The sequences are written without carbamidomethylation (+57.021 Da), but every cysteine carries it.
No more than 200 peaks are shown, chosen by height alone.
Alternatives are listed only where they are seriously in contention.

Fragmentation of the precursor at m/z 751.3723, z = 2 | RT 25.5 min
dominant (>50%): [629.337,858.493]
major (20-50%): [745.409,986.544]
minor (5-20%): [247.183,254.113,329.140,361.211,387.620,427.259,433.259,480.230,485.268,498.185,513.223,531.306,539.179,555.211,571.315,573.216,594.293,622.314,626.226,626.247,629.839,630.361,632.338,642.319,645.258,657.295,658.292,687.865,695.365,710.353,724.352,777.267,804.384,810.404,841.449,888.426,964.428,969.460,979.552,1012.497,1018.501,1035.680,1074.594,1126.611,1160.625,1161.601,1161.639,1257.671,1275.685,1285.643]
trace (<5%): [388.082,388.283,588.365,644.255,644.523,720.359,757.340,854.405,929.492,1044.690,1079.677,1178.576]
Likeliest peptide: EDPSSGAIDVVADVK (high)
PTMs: none | Calculated mass: 1500.7308 Da | Bond coverage: 8 of 14 | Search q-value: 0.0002
Fragment annotation: y3 (361.211), y5 (531.306), y7 (745.409), y8 (858.493), y10 (986.544), y12 (1160.625), y13 (1257.671), y13^2+ (629.337), b6 (573.216), b7 (644.255), b8 (757.340), y10-17^2+ (485.268), b5-18 (498.185), b6-18 (555.211), b7-18 (626.247), int(IDVV) (427.259), y13^2+ isotope (629.839)

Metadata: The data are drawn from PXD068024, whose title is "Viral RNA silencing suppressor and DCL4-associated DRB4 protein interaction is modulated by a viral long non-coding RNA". The sample was taken from Nicotiana benthamiana. Agroinfiltrated leaves; biotin 200 µM for 6 h; RIPA lysis, desalting, streptavidin bead enrichment, on-bead trypsin digestion; nanoElute 2 with timsTOF Pro 2, DDA. Anti-Flag immunoprecipitation runs on Q Exactive Plus. Sample conditions: material: leaf; treatment: TurboID-EYFP-p14 (bait); extract: streptavidin enrichment of biotinylated proteins; dose: 200 µM biotin; time: 40 h post-infiltration plus 6 h biotin; method: timsTOF Pro 2, DDA. Peptides were generated by digestion with trypsin.